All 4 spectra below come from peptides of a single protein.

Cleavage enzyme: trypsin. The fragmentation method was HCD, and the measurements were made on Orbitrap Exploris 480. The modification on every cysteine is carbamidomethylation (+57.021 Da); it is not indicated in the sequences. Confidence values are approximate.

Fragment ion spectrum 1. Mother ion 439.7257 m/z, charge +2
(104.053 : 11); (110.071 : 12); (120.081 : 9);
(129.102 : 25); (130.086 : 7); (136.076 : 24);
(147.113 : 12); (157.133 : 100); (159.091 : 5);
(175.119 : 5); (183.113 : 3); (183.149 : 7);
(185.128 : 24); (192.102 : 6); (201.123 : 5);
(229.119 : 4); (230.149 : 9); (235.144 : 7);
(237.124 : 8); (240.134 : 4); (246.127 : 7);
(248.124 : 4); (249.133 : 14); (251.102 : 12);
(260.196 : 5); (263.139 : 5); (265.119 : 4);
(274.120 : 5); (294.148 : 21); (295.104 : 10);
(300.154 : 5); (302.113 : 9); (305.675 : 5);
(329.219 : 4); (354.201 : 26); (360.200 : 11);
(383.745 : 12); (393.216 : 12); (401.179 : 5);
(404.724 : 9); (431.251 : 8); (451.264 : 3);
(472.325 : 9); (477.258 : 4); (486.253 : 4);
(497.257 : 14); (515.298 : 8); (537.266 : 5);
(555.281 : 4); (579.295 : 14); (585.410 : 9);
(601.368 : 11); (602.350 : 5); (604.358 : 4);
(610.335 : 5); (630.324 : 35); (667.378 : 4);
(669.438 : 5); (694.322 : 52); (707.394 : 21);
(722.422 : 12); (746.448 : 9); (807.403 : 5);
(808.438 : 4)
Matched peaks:
y1 +K	147.11
y2 +M(+15.99)	294.15
y3 +V	393.22
y4 +W	579.30
y5 +D	694.32
y6 +L	807.40
b2 +AL	185.13
b3 +D	300.15
y1-H2O	129.10
y1-NH3	130.09
y2-CH4SO	230.15
y3-CH4SO	329.22
y4-CH4SO	515.30
y5-CH4SO	630.32
a2	157.13
DWV internal	401.18
immonium M	104.05
immonium W	159.09
Rank 1: ALDWVM(+15.99)K - confident, 99%
Likely interfering peptide: QKDLSIVYTPLHGAGR, charge 4, m/z 439.49; its peaks: y1 175.12, y4 360.20, y5 497.26, y7 707.39, y8 808.44

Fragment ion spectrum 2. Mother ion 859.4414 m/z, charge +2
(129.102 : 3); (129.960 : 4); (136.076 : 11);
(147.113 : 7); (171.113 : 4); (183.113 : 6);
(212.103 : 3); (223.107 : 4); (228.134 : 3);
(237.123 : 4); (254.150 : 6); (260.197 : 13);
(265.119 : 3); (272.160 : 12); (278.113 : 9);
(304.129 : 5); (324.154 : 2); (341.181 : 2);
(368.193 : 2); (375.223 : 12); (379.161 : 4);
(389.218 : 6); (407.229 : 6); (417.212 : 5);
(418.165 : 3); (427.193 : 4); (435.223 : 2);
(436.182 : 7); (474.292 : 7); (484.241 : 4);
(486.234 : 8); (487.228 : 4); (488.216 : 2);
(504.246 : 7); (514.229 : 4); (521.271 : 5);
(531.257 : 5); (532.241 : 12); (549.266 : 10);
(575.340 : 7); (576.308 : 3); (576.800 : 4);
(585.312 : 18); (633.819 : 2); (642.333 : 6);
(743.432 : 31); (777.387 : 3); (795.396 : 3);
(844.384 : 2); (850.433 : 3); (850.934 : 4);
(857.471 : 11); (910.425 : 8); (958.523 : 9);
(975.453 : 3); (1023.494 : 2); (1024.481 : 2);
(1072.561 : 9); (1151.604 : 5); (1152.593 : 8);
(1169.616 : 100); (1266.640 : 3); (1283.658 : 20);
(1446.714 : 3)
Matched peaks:
y1 +K	147.11
y2 +L	260.20
y3 +D	375.22
y4 +V	474.29
y5 +T	575.34
y7 +PA	743.43
y8 +N	857.47
y9 +T	958.52
y10 +N	1072.56
y11 +P	1169.62
y11++	585.31
y12 +N	1283.66
y12++	642.33
y13 +Y	1446.71
b2 +IG	171.11
b3 +T	272.16
b4 +Y	435.22
b5 +N	549.27
b9	975.45
y1-H2O	129.10
y11-H2O	1151.60
y11-NH3	1152.59
y11-H2O++	576.31
y11-NH3++	576.80
y12-NH3	1266.64
y12-NH3++	633.82
b3-H2O	254.15
b4-H2O	417.21
b5-H2O	531.26
b5-NH3	532.24
b8-NH3	844.38
a4	407.23
a5	521.27
p-H2O++	850.43
p-NH3++	850.93
NP internal	212.10
TY-CO internal	237.12
TY internal	265.12
YN internal	278.11
TYN internal	379.16
NPNT internal	427.19
GTYN internal	436.18
PATVD internal	484.24
immonium Y	136.08
Rank 1: IGTYNPNTNPATVDLK - confident, 99%

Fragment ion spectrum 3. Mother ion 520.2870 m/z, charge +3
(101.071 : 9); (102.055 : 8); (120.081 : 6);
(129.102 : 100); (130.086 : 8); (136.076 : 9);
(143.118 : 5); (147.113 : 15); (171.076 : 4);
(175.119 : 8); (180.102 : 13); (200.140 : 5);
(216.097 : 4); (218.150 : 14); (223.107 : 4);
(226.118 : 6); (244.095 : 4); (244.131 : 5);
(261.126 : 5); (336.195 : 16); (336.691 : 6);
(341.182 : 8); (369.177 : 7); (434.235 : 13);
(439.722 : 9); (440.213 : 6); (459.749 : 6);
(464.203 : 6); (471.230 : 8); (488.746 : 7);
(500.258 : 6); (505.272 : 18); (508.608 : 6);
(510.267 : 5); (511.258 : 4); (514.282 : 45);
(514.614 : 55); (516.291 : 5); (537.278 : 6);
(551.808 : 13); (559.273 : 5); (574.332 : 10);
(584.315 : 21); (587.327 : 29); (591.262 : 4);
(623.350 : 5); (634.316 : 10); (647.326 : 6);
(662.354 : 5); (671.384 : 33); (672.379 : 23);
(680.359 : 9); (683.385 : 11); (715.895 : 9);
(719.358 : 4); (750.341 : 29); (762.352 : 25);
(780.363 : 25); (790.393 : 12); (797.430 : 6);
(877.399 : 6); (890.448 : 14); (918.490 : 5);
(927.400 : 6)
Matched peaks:
y1 +K	147.11
y2 +A	218.15
y5 +DEE	591.26
y6 +K	719.36
y7 +A	790.39
y8 +K	918.49
y8++	459.75
y9++ +L	516.29
y10++ +A	551.81
y11++ +A	587.33
y13++ +GL	672.38
y14++ +S	715.90
b2 +QS	216.10
y1-H2O	129.10
y1-NH3	130.09
y2-H2O	200.14
b4-NH3	369.18
b5-NH3	440.21
b6-H2O	510.27
b7-H2O	623.35
b13-H2O++	662.35
a1	101.07
p-H2O+++	514.28
p-NH3+++	514.61
immonium E	102.06
Rank 1: QSGLAALKAKDEEAK - confident, 99%
Likely interfering peptide: SRQQFDKPSVVNR, charge 3, m/z 520.95; its peaks: y1 175.12, b4 500.26, y5 574.33, b5 647.33, y6 671.38, b6 762.35, b7 890.45

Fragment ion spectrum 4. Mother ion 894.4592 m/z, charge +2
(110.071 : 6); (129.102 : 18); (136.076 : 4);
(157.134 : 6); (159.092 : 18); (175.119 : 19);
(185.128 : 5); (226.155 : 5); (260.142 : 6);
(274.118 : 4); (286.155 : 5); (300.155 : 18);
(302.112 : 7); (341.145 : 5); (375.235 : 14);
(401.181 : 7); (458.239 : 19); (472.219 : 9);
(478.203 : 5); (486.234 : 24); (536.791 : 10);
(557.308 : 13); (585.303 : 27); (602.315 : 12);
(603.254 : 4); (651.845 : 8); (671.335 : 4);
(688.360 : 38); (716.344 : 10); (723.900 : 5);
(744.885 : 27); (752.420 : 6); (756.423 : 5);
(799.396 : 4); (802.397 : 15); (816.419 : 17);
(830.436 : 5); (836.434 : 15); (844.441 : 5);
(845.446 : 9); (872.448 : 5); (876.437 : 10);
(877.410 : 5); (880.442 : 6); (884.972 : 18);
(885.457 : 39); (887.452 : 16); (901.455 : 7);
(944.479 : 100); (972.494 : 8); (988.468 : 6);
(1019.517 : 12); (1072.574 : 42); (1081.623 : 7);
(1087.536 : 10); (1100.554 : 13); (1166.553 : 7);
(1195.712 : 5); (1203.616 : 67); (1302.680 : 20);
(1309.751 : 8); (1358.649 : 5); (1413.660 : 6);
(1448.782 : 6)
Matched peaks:
y1 +R	175.12
y3 +TV	375.24
y6 +PTD	688.36
y7 +Q	816.42
y8 +A	887.45
y9 +G	944.48
y10 +K	1072.57
y10++	536.79
y11 +M	1203.62
y11++	602.32
y12 +V	1302.68
y12++	651.85
y13++ +W	744.89
y14++ +D	802.40
b2 +AL	185.13
b3 +D	300.16
b4 +W	486.23
b5 +V	585.30
b6 +M	716.34
b7 +K	844.44
b8 +G	901.46
b9 +A	972.49
b10 +Q	1100.55
y6-NH3	671.34
y7-NH3	799.40
a2	157.13
a4	458.24
a5	557.31
p-H2O++	885.46
MK internal	260.14
DW-CO internal	274.12
WV internal	286.16
DW internal	302.11
DWV internal	401.18
immonium W	159.09
Rank 1: ALDWVMKGAQPTDTVR - confident, 99%

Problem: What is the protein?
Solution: Small ribosomal subunit protein bS16 (rpsP, A0A139LAP7, Bacteroides intestinalis).

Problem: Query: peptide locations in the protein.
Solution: IGTYNPNTNPATVDLK (37-52), ALDWVMK (56-62), ALDWVMKGAQPTDTVR (56-71), QSGLAALKAKDEEAK (111-125).

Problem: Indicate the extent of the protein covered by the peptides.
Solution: 47 of 184 residues, which is 26%.